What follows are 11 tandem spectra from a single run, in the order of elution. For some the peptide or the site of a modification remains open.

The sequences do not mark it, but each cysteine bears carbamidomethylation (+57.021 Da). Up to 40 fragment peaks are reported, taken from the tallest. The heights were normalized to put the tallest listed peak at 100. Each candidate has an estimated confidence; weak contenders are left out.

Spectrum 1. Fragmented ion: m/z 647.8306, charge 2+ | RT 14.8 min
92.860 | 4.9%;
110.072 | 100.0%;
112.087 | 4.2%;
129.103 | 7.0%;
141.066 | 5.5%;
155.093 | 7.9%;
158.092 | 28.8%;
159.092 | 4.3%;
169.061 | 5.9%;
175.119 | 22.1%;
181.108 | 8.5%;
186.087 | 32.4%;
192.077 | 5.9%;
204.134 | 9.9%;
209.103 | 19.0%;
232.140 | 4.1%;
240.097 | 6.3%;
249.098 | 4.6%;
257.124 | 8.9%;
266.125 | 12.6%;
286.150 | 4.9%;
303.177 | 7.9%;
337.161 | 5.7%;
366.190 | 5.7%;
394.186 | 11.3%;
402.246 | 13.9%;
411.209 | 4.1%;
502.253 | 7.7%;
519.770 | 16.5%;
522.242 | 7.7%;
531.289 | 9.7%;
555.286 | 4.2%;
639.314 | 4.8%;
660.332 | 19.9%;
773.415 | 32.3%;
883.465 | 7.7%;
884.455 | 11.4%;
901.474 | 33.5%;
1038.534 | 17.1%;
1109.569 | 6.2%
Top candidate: NAAHQIEEVGAR, probability 75%
Observed mass: 1293.647 Da
Matched peaks:
m/z 110.072: H immonium
m/z 901.474: y(8)
m/z 186.087: b(2)
m/z 773.415: y(7)
m/z 158.092: a(2)
m/z 175.119: y(1)
m/z 660.332: y(6)
m/z 209.103: AH internal
m/z 1038.534: y(9)
m/z 519.770: y(9)++
m/z 402.246: y(4)
m/z 266.125: HQ internal
m/z 884.455: y(8)-NH3
m/z 394.186: b(4)
m/z 531.289: y(5)
m/z 257.124: b(3)
m/z 181.108: AH-CO internal
m/z 303.177: y(3)
m/z 883.465: y(8)-H2O
m/z 522.242: b(5)
m/z 240.097: b(3)-NH3
m/z 1109.569: y(10)
m/z 169.061: b(2)-NH3
m/z 366.190: a(4)
m/z 337.161: AHQ internal
m/z 286.150: y(3)-NH3
m/z 639.314: p-NH3++
m/z 555.286: y(10)++
m/z 112.087: R-NH3 immonium

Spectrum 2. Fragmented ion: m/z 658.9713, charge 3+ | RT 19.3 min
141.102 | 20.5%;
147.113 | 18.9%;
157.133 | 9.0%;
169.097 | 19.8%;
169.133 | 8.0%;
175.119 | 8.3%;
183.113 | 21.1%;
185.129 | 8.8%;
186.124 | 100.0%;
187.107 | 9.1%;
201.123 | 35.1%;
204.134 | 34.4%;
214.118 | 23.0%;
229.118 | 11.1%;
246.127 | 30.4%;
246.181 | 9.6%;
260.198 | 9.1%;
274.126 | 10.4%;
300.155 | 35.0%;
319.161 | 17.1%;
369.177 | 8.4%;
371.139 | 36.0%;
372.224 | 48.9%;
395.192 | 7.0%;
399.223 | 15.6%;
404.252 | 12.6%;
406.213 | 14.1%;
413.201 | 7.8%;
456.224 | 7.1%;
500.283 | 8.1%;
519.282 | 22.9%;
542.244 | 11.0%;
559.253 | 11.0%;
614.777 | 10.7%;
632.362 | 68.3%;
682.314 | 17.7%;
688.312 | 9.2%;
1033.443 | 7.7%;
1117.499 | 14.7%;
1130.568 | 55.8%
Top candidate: EVCLLDQPSNHPEHN(+0.98)GK, probability 90%
Chemical formula: C82H127N25O30S
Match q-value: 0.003
Observed mass: 1973.892 Da
Matched peaks:
m/z 186.124: y(2)-H2O
m/z 371.139: b(3)-H2O
m/z 201.123: a(2)
m/z 204.134: y(2)
m/z 147.113: y(1)
m/z 682.314: y(6)
m/z 319.161: y(3)
m/z 1117.499: y(10)
m/z 229.118: b(2)
m/z 559.253: y(10)++
m/z 187.107: y(2)-NH3
m/z 456.224: y(4)

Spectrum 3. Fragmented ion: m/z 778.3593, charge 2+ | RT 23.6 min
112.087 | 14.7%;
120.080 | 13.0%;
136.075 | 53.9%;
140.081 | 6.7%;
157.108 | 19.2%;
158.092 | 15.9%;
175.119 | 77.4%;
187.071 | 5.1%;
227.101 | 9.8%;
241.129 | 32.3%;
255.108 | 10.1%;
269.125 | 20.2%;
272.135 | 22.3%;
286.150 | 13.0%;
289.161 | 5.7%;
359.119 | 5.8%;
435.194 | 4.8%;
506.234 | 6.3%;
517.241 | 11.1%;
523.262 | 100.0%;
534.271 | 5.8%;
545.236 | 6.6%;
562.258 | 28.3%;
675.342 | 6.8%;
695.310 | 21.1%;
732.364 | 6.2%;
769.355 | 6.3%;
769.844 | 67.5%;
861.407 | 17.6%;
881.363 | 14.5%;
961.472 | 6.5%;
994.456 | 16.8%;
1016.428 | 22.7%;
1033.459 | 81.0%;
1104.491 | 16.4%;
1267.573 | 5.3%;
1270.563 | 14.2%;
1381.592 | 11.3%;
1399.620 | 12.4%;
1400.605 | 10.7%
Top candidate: none found
Observed mass: 1554.704 Da

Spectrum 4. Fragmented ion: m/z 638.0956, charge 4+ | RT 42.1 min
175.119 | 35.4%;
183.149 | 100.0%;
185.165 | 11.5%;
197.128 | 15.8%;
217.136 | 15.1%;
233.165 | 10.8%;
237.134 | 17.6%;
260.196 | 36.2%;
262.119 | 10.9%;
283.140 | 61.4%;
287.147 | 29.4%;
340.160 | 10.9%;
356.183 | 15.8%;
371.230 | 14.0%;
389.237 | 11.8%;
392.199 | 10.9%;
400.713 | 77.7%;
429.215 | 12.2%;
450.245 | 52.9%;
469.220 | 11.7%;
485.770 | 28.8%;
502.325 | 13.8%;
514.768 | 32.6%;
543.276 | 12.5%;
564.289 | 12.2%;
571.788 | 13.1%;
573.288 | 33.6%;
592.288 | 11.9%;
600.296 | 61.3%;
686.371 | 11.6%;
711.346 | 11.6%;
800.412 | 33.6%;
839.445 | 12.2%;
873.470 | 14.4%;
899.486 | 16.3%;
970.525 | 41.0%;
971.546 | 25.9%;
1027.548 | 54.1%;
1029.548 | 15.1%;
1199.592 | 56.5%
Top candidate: HVHAQINVEGGGPIIGPGQWIEIK, probability 99%
Chemical formula: C116H181N33O32
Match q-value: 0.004
Observed mass: 2548.353 Da
Matched peaks:
m/z 400.713: b(7)++
m/z 283.140: PGQ internal
m/z 600.296: b(12)++
m/z 1199.592: b(12)
m/z 1027.548: y(9)
m/z 450.245: b(8)++
m/z 970.525: y(8)
m/z 260.196: y(2)
m/z 800.412: b(7)
m/z 573.288: b(5)
m/z 514.768: b(9)++
m/z 287.147: b(5)++
m/z 485.770: y(8)++
m/z 237.134: b(2)
m/z 899.486: b(8)
m/z 356.183: b(3)-H2O
m/z 873.470: y(7)
m/z 371.230: y(3)-H2O
m/z 502.325: y(4)
m/z 571.788: b(11)++
m/z 543.276: b(10)++
m/z 429.215: WIE internal
m/z 389.237: y(3)
m/z 469.220: PGQW internal
m/z 686.371: b(6)
m/z 711.346: PGQWIE internal
m/z 392.199: b(7)-NH3++
m/z 340.160: GPGQ internal

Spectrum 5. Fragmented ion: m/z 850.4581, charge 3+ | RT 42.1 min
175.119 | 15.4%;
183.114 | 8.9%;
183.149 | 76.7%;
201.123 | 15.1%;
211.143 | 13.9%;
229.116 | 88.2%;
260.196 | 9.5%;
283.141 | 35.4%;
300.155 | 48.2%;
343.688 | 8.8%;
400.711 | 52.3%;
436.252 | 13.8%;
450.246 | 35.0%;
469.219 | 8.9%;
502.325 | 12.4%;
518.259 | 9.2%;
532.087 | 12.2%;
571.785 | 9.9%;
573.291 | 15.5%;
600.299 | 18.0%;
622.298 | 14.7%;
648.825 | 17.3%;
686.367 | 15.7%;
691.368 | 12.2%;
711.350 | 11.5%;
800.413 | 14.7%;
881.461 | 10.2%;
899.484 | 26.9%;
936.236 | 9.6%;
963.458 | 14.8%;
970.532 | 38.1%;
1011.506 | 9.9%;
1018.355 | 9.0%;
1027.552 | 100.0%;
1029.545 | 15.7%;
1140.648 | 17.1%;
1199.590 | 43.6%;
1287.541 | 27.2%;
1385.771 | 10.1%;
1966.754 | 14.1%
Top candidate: HVHAQINVEGGGPIIGPGQWIEIK, probability 99%
Chemical formula: C116H181N33O32
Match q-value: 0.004
Observed mass: 2548.352 Da
Matched peaks:
m/z 1027.552: y(9)
m/z 229.116: VE internal
m/z 183.149: PI-CO internal
m/z 400.711: b(7)++
m/z 1199.590: b(12)
m/z 970.532: y(8)
m/z 283.141: PGQ internal
m/z 450.246: b(8)++
m/z 899.484: b(8)
m/z 600.299: b(12)++
m/z 648.825: b(13)++
m/z 1140.648: y(10)
m/z 686.367: b(6)
m/z 573.291: b(5)
m/z 201.123: VE-CO internal
m/z 800.413: b(7)
m/z 211.143: PI internal
m/z 502.325: y(4)
m/z 711.350: PGQWIE internal
m/z 881.461: b(8)-H2O
m/z 1011.506: b(9)-NH3
m/z 571.785: b(11)++
m/z 260.196: y(2)
m/z 469.219: PGQW internal
m/z 343.688: b(6)++

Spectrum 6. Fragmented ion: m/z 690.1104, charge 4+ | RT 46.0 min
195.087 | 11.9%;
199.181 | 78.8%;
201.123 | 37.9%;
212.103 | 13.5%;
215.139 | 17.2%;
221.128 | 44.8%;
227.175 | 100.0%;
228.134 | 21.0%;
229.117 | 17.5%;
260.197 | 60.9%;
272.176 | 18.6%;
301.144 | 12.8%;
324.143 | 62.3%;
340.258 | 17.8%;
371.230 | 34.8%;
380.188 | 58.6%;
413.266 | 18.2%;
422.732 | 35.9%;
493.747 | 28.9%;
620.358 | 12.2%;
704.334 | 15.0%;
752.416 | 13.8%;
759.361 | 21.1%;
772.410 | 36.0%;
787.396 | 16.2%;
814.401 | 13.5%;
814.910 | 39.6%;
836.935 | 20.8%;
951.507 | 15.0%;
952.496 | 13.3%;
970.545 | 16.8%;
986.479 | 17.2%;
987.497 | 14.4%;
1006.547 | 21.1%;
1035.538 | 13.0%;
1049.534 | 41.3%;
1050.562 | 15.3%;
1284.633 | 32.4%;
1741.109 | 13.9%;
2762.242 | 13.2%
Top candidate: WHVHAQINVEGGGPIIGPGQWIEIK + a sodium ion in place of a proton (+21.982 Da) (site open), probability 40%
Observed mass: 2756.412 Da
Matched peaks:
m/z 324.143: b(2)
m/z 260.197: y(2)
m/z 380.188: b(6)++
m/z 371.230: y(3)-H2O
m/z 493.747: b(8)++
m/z 759.361: b(6)
m/z 836.935: y(16)++
m/z 986.479: b(8)
m/z 970.545: y(8)
m/z 704.334: b(13)++
m/z 752.416: y(15)-H2O++
m/z 212.103: GGP internal
m/z 1035.538: b(20)++

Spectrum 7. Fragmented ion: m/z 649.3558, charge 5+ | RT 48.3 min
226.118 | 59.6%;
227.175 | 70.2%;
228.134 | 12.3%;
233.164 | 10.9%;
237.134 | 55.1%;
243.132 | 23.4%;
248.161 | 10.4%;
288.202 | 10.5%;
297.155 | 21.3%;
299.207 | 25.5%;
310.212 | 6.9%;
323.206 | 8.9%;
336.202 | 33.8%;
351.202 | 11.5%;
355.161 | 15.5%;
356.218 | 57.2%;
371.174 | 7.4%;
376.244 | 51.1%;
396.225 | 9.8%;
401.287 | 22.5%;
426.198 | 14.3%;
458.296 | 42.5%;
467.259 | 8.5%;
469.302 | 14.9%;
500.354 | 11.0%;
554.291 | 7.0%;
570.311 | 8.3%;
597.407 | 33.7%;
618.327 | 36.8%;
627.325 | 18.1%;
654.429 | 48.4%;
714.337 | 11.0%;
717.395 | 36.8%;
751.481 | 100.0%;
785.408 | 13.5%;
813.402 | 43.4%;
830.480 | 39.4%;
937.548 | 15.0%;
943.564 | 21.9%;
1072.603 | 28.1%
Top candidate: IHVFSAWPQAVANPRVSFLNAGEPGPVLVR(+14.02), probability 40%
Observed mass: 3241.743 Da
Matched peaks:
m/z 751.481: y(7)
m/z 376.244: y(7)++
m/z 654.429: y(6)
m/z 597.407: y(5)
m/z 299.207: y(5)++
m/z 401.287: y(3)
m/z 297.155: PQA internal
m/z 355.161: AGEP internal
m/z 937.548: y(9)
m/z 351.202: PGPV internal
m/z 500.354: y(4)
m/z 288.202: y(2)
m/z 396.225: PQAV internal
m/z 467.259: PQAVA internal
m/z 310.212: PVL internal

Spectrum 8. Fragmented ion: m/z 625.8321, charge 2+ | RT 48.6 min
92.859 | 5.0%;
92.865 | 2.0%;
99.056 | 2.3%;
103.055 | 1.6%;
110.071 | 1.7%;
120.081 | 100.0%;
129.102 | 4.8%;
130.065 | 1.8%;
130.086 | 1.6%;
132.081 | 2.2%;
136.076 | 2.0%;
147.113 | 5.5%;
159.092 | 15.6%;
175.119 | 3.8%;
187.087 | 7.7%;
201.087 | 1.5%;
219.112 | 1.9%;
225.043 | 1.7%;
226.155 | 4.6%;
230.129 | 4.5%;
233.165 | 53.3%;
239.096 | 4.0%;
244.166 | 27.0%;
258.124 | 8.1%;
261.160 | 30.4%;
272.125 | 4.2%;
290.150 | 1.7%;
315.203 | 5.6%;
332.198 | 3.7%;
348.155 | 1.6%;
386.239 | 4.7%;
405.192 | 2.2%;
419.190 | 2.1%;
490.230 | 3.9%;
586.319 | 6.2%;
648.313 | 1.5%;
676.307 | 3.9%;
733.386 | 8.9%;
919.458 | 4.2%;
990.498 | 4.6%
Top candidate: FLAWFAQ(+0.98)AAPK, probability 98%
Chemical formula: C63H87N13O14
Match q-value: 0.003
Observed mass: 1249.650 Da
Matched peaks:
m/z 120.081: F immonium
m/z 233.165: a(2)
m/z 261.160: b(2)
m/z 244.166: y(2)
m/z 159.092: W immonium
m/z 733.386: y(7)
m/z 258.124: AW internal
m/z 586.319: y(6)
m/z 315.203: y(3)
m/z 147.113: y(1)
m/z 129.102: y(1)-H2O
m/z 386.239: y(4)
m/z 990.498: y(9)
m/z 226.155: y(2)-H2O
m/z 230.129: AW-CO internal
m/z 272.125: AQ(+0.98)A internal
m/z 919.458: y(8)
m/z 332.198: b(3)
m/z 405.192: AWF internal
m/z 419.190: FAQ(+0.98)A internal
m/z 219.112: FA internal
m/z 130.086: y(1)-NH3
m/z 348.155: FAQ(+0.98) internal
m/z 201.087: AQ(+0.98) internal

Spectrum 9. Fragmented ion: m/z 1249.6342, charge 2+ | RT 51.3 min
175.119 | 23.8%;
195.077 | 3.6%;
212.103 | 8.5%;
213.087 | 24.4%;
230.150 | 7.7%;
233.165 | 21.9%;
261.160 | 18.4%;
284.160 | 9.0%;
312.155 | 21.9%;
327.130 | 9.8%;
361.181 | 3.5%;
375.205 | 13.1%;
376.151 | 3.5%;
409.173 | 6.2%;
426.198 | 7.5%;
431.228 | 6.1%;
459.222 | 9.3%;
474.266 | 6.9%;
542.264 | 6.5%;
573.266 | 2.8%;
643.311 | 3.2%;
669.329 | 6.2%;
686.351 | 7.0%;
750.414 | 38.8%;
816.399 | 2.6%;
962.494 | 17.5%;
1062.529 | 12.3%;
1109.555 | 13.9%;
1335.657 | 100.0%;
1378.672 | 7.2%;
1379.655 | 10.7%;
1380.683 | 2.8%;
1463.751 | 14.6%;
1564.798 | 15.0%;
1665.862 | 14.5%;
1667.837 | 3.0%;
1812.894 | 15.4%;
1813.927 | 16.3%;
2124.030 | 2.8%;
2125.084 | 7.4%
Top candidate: not identified
Observed mass: 2497.254 Da

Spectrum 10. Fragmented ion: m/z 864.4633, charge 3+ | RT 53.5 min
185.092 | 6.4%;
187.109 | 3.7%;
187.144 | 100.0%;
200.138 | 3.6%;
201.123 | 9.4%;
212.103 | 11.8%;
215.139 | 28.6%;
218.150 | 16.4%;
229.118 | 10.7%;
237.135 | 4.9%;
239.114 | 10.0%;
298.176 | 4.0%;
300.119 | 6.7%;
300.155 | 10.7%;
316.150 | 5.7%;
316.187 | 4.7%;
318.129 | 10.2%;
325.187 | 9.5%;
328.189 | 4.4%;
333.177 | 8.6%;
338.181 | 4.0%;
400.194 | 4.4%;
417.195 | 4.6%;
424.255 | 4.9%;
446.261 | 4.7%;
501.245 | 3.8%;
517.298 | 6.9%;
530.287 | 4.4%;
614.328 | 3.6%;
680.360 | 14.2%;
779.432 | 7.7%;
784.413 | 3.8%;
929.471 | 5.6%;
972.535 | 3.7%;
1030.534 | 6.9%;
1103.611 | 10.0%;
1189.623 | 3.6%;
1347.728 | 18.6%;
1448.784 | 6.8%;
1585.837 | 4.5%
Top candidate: DLALFANLRPAICYPALADASSLK selected as M+1, probability 40%
Observed mass: 2590.368 Da (M+1 peak)
Matched peaks:
m/z 300.155: b(3)
m/z 229.118: b(2)
m/z 201.123: a(2)
m/z 972.535: y(10)

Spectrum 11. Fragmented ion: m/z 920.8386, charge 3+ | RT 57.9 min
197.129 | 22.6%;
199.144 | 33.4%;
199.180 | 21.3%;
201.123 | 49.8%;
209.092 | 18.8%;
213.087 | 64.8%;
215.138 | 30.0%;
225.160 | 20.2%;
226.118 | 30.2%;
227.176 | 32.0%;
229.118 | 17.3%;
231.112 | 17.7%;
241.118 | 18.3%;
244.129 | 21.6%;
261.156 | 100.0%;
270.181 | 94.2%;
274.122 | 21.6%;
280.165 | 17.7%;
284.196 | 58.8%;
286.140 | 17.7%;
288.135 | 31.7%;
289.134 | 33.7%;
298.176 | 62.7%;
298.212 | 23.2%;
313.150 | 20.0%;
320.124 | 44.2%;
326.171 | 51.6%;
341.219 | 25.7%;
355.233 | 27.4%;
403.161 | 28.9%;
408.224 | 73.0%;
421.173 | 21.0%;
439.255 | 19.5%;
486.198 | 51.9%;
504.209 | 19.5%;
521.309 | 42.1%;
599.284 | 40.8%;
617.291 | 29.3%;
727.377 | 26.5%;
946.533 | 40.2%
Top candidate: DGFTTLLAVVAPN(+0.98)LLCKPNTILFNK, probability 85%
Chemical formula: C127H206N30O36S
Observed mass: 2759.494 Da
Matched peaks:
m/z 261.156: y(2)
m/z 270.181: AVV internal
m/z 408.224: y(3)
m/z 284.196: LAV internal
m/z 326.171: PN(+0.98)L internal
m/z 320.124: b(3)
m/z 521.309: y(4)
m/z 599.284: PN(+0.98)LLC internal
m/z 946.533: y(8)
m/z 617.291: b(6)-H2O
m/z 403.161: b(4)-H2O
m/z 727.377: PN(+0.98)LLCK internal
m/z 341.219: AVVA internal
m/z 298.212: LLA internal
m/z 244.129: y(2)-NH3
m/z 421.173: b(4)
m/z 313.150: PNT internal
m/z 439.255: PN(+0.98)LL internal
m/z 504.209: b(5)-H2O

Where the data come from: The sample: organism: bioreactor microbial community (Methylocystis, Pseudoxanthomonas, Meiothermus); treatment: methane with selenate as electron acceptor. The digest was prepared with trypsin. Spectra were recorded on Q Exactive Plus using HCD fragmentation.